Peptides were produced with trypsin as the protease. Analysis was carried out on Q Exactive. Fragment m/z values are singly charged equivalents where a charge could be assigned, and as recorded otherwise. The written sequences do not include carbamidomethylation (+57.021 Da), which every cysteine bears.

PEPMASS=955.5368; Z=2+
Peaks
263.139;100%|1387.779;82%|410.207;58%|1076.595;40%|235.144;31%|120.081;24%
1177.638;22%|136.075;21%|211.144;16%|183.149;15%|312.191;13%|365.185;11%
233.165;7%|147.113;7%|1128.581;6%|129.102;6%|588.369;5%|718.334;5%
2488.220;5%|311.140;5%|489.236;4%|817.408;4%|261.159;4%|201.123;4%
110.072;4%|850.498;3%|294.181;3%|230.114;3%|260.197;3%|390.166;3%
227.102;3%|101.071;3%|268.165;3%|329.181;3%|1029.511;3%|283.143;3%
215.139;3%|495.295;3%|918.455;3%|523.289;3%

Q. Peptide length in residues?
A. Its length is 16 residues.

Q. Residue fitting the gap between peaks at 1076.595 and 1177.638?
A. Observed 101.043, residue mass 101.048, matched to threonine (T).

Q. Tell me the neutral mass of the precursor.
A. Mass (neutral) 1909.059 Da, computed as (m/z − 1.00728) × 2.

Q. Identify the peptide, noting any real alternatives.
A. VYFLPITPEYVTQVIK (0.99)

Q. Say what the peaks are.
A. 147.11 y1+ +K; 260.20 y2+ +I; 588.37 y5+ +TQV; 850.50 y7+ +YV; 1076.60 y9+ +PE; 1177.64 y10+ +T; 1387.78 y12+ +PI; 263.14 b2+ +VY; 410.21 b3+ +F; 523.29 b4+ +L; 129.10 y1-H2O+; 235.14 a2+; 495.30 a4+; 183.15 internal LP-CO; 201.12 internal VT; 211.14 internal LP; 215.14 internal IT; 227.10 internal PE; 230.11 internal TQ; 233.17 internal FL-CO; 261.16 internal FL; 283.14 internal YF-CO; 294.18 internal PIT-H2O; 311.14 internal YF; 312.19 internal PIT; 329.18 internal VTQ; 390.17 internal PEY; 489.24 internal PEYV; 718.33 internal PEYVTQ; 101.07 Q immonium; 120.08 F immonium; 136.08 Y immonium

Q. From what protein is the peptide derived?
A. Multifunctional protein CAD (cad, A0A8M3AL15), residues 452 to 467.

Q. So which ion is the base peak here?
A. The identity of the m/z 263.139 peak is b2+: the first 2 residues (VY), charge 1+.

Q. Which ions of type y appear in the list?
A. y1, y2, y5, y7, y9, y10 and y12.